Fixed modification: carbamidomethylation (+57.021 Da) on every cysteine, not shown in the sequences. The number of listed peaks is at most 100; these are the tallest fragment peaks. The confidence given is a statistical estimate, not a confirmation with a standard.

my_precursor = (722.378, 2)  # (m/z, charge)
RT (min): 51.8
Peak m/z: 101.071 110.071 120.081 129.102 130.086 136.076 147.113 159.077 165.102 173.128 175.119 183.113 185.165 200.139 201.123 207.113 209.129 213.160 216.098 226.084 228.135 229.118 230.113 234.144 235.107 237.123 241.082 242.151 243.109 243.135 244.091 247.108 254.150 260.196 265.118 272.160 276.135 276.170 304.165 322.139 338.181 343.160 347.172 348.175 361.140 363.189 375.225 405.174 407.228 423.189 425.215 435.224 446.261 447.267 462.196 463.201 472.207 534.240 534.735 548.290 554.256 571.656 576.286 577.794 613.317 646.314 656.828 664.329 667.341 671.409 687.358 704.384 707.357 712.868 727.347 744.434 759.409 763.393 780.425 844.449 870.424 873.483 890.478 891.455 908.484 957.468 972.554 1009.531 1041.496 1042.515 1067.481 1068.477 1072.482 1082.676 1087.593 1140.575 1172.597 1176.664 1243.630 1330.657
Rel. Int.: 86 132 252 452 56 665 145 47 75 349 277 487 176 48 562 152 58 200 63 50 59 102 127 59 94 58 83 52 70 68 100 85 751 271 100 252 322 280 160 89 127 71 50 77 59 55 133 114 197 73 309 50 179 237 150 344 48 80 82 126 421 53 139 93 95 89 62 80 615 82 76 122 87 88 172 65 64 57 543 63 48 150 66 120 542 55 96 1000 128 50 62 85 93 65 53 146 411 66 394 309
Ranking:
1) ISAYTQLLESYR - confident, 99%
Chemical formula: C65H102N16O21
Calculated mass: 1442.7405 Da
Backbone bonds with an ion: 11 of 11
Protein's organism: Psylliodes chrysocephalus
Precursor neutral mass: 1442.741 Da
Fragment ions: 175.119 -> y1; 338.181 -> y2; 425.215 -> y3; 554.256 -> y4; 667.341 -> y5; 780.425 -> y6; 908.484 -> y7; 1009.531 -> y8; 1172.597 -> y9; 1243.630 -> y10; 1330.657 -> y11; 201.123 -> b2; 272.160 -> b3; 435.224 -> b4; 664.329 -> b6; 763.393 -> y6-NH3; 890.478 -> y7-H2O; 891.455 -> y7-NH3; 577.794 -> y9-H2O++; 613.317 -> y10-H2O++; 656.828 -> y11-H2O++; 183.113 -> b2-H2O; 254.150 -> b3-H2O; 646.314 -> b6-H2O; 759.409 -> b7-H2O; 173.128 -> a2; 407.228 -> a4; 159.077 -> internal SA; 207.113 -> internal AY-CO; 230.113 -> internal TQ; 235.107 -> internal AY; 237.123 -> internal YT-CO; 242.151 -> internal QL; 243.135 -> internal LE; 247.108 -> internal YT-H2O; 265.118 -> internal YT; 322.139 -> internal SAY; 423.189 -> internal SAYT; 101.071 -> immonium Q; 136.076 -> immonium Y

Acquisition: The sample is from Psylliodes chrysocephalus. Conditions of this sample: material: whole body, adult females (pool of 4). Proteolysis: trypsin. Mass spectrometer: Q Exactive. Fragmentation method: HCD.